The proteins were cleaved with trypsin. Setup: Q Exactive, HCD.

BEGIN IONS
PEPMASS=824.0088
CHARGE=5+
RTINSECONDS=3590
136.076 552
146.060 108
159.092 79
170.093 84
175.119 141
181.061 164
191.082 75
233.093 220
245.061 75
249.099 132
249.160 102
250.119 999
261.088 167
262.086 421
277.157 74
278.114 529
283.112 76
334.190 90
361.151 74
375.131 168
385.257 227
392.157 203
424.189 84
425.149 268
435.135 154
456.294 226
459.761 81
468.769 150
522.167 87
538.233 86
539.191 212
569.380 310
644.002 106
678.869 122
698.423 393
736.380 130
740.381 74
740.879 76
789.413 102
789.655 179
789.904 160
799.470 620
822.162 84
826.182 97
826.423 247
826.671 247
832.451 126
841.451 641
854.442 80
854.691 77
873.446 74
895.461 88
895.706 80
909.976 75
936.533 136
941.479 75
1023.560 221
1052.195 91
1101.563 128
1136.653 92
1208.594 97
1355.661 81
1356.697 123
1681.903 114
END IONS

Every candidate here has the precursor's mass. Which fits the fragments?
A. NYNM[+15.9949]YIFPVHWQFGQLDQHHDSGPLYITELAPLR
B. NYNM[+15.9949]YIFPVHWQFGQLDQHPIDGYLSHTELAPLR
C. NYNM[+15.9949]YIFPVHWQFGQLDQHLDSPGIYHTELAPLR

B

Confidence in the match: high, 99%
Fragment ions:
  136.076 immonium Y
  159.092 immonium W
  175.119 y1
  249.160 internal-YI-CO
  250.119 a2
  261.088 b2-NH3
  262.086 internal-NM[+15.9949]
  277.157 internal-YI
  278.114 b2
  334.190 internal-PVH
  375.131 b3-NH3
  385.257 y3
  392.157 b3
  424.189 internal-M[+15.9949]YI
  425.149 internal-YNM[+15.9949]
  456.294 y4
  459.761 y8-H2O^2
  468.769 y8^2
  522.167 b4-NH3
  538.233 internal-NM[+15.9949]YI
  539.191 b4
  569.380 y5
  678.869 y12^2
  698.423 y6
  736.380 y13^2
  799.470 y7
  832.451 y15-H2O^2
  841.451 y15^2
  909.976 y16^2
  936.533 y8
  1023.560 y9
  1052.195 y27^3
  1136.653 y10
  1681.903 y15